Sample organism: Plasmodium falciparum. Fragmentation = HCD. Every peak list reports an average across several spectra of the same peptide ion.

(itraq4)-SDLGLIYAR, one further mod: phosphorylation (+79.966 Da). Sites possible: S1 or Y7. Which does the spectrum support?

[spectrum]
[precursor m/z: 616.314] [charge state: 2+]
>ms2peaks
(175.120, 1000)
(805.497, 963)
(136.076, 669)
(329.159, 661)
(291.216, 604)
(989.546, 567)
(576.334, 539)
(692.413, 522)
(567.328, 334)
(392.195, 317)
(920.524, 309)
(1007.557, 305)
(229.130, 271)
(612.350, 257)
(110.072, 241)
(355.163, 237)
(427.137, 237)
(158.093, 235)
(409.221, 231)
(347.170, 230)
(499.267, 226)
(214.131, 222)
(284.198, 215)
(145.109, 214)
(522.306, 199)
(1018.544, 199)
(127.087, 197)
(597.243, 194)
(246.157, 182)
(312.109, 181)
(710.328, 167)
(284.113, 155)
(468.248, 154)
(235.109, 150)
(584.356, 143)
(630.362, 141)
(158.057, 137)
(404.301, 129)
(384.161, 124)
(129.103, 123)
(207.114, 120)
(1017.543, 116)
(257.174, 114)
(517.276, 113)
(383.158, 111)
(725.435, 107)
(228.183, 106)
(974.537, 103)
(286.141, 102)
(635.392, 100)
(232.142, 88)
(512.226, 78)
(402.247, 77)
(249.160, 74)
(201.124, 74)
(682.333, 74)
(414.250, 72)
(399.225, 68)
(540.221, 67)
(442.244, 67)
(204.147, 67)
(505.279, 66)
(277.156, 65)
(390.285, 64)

The modification is assigned to S1: (itraq4)-S(ph)DLGLIYAR. The modification must be on S1, not on Y7, to fit y6 at 692.413, y7 at 805.497 and y8 at 920.524.

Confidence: very high, 99%
What each peak is:
y1: 175.120
y2: 246.157
y3: 409.221
y4: 522.306
y5: 635.392
y6: 692.413
y7: 805.497
y8: 920.524
b1: 312.109
b2: 427.137
b3: 540.221
b4: 597.243
b5: 710.328
y1-NH3: 158.093
y2-NH3: 229.130
y3-NH3: 392.195
y4-NH3: 505.279
b2-H3PO4: 329.159
b3-H3PO4: 442.244
b4-H3PO4: 499.267
b5-H3PO4: 612.350
b6-H3PO4: 725.435
a1: 284.113
a3: 512.226
a5: 682.333
precursor-H3PO4 2+: 567.328
internal YA-CO: 207.114
internal YA: 235.109
internal IY-CO: 249.160
internal IY: 277.156
internal LGL: 284.198
internal DLG: 286.141
internal DLGL: 399.225
immonium Y: 136.076
tag ion: 145.109